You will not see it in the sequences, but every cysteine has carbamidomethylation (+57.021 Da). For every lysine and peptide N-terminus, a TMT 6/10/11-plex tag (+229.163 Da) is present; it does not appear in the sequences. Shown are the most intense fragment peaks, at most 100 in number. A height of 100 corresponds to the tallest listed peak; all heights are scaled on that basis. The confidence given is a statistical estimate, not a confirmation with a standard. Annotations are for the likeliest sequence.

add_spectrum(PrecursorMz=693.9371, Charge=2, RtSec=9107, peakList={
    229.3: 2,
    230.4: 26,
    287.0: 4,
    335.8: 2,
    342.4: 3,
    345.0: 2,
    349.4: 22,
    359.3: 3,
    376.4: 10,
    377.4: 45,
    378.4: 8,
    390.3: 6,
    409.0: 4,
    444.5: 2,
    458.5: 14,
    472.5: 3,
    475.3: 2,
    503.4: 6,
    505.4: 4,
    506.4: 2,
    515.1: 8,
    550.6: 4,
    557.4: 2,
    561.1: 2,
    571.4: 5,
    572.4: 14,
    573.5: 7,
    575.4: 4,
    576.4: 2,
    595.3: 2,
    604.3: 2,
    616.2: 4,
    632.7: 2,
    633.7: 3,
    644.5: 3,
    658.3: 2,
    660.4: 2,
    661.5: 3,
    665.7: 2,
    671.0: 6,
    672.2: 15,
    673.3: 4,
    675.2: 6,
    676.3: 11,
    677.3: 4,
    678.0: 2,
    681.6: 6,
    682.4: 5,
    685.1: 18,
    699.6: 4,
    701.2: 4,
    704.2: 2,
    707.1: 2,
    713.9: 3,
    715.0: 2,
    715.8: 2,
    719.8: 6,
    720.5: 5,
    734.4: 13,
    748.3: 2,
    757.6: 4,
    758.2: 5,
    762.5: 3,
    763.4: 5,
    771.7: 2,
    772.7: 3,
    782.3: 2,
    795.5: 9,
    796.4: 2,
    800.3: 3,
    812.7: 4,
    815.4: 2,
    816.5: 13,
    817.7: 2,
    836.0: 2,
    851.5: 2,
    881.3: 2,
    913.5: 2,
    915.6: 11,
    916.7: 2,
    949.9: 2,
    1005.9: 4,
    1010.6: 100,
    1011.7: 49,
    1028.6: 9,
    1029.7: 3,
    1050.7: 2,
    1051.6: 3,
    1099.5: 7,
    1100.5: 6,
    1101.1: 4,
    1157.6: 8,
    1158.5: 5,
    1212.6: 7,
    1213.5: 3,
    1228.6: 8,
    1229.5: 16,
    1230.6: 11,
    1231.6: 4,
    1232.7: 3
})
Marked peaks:
y3 +ALR 359.3
y4 +L 472.5
y5 +V 571.4
y9 1010.6
b1 +F 377.4
b3 +PT 575.4
b5 +LQ 816.5
b6 +V 915.6
b7 +L 1028.6
b8 +A 1099.5
b9 +L 1212.6
y7-NH3 795.5
a1 349.4
a4 660.4
prec-H2O++ 685.1
b1 13C 378.4
b3 13C 576.4
y7-NH3 13C 796.4
b5 13C 817.7
b6 13C 916.7
y9 13C 1011.7
b7 13C 1029.7
b8 13C 1100.5
b9 13C 1213.5
Candidate: FPTLQVLALR (0.99)
PTMs: only the fixed ones
Calculated monoisotopic mass: 1385.8598 Da
Precursor mass error: -0.1 ppm
Bond coverage: 7 of 9
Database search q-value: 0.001
Source protein: Monocyte differentiation antigen CD14 (Cd14, P10810)
Position in protein: 217-226
Neutral mass: 1385.860 Da
Order not fixed by the main ion series: P2-T3, L4-Q5

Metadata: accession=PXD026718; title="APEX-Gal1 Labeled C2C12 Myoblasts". Organism(s): Mus musculus. Sample details: strain: C2C12; material: myoblast cells; treatment: APEX-galectin-1 proximity labeling; extract: streptavidin enrichment of biotinylated proteins. Enzymatic digestion was performed using trypsin. Precursors were fragmented using CID; instrument: Orbitrap Fusion. Fragments were measured at unit resolution, so match them within 0.5 m/z.